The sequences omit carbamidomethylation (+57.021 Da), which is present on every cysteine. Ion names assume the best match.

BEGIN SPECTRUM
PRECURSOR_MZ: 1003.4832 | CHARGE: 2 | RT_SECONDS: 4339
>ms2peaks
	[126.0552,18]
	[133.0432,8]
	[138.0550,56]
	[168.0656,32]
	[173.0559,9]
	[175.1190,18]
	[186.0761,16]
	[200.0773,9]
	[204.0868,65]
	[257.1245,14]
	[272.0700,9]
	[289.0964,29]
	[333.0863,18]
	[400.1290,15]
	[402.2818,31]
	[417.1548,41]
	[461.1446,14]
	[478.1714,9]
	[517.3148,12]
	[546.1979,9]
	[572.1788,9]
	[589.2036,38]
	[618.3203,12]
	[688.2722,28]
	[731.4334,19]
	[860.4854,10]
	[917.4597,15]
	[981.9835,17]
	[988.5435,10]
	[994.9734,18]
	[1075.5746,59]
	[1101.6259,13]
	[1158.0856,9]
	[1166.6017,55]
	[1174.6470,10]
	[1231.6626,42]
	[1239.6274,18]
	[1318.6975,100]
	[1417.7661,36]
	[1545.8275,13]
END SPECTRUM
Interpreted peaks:
  133.0432 immonium C(cam)
  173.0559 b1
  175.1190 y1
  257.1245 internal QQ
  289.0964 internal CQ
  333.0863 b2
  402.2818 y3
  417.1548 internal CQQ
  461.1446 b3
  517.3148 y4
  572.1788 b4-17
  589.2036 b4
  688.2722 b5
  860.4854 y7
  917.4597 y16^2+
  988.5435 y8
  994.9734 prec-17^2+
  1075.5746 y9
  1174.6470 y10
  1231.6626 y11
  1318.6975 y12
  1417.7661 y13
  1545.8275 y14
Peptide call: [Carbamyl]-ECQQVSGVSQETIDKVR
Certainty: 90%
PTMs: carbamylation on the N-terminus
Molecular formula: C80H136N26O32S
Monoisotopic mass: 2004.9535 Da
Mass error: -0.8 ppm
Matched intensity: 61%
Bond coverage: 13 of 16
Precursor neutral mass: 2004.952 Da
Residues the ladder does not order: E11-I13, K15-V16

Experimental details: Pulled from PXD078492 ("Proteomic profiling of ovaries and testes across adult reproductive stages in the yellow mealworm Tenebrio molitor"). The biological source of the sample is Tenebrio molitor. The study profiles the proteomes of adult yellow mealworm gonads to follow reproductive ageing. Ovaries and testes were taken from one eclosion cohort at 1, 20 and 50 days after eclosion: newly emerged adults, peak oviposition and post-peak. The sample: material: ovary; time: 1 days post-eclosion. The enzyme used for digestion was trypsin. Acquisition details: instrument Q Exactive HF, fragmentation HCD.